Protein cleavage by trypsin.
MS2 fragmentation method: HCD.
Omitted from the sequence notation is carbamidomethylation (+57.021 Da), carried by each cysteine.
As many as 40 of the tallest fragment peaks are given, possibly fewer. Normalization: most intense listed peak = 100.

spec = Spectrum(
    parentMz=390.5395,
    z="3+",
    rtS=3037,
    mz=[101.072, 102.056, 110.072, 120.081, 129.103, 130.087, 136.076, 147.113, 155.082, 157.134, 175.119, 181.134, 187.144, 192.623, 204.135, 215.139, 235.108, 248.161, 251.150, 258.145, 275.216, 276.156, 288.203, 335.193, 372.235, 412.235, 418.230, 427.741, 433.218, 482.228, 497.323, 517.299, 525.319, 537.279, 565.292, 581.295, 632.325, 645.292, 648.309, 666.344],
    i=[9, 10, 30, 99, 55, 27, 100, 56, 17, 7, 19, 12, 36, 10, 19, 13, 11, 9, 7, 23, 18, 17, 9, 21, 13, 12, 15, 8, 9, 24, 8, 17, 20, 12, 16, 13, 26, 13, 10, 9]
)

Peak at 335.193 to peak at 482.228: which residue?
The two peaks differ by 147.035; this matches methionine (M) with oxidation, residue mass 147.035.

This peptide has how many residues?
A total of 9 residues.

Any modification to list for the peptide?
Yes, namely oxidation on M6.

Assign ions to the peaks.
m/z 147.113: y1
m/z 248.161: y2
m/z 335.193: y3
m/z 482.228: y4
m/z 645.292: y5
m/z 412.235: b3
m/z 525.319: b4
m/z 129.103: y1-H2O
m/z 130.087: y1-NH3
m/z 418.230: y4-CH4SO
m/z 581.295: y5-CH4SO
m/z 497.323: a4
m/z 136.076: imm(Y)

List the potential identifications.
#1 KWPLYM(ox)STK	0.99

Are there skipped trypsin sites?
1 (after K1).

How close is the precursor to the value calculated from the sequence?
The m/z should be 390.5390 in theory, so the error is +1.4 ppm.

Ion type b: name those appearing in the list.
b3 and b4.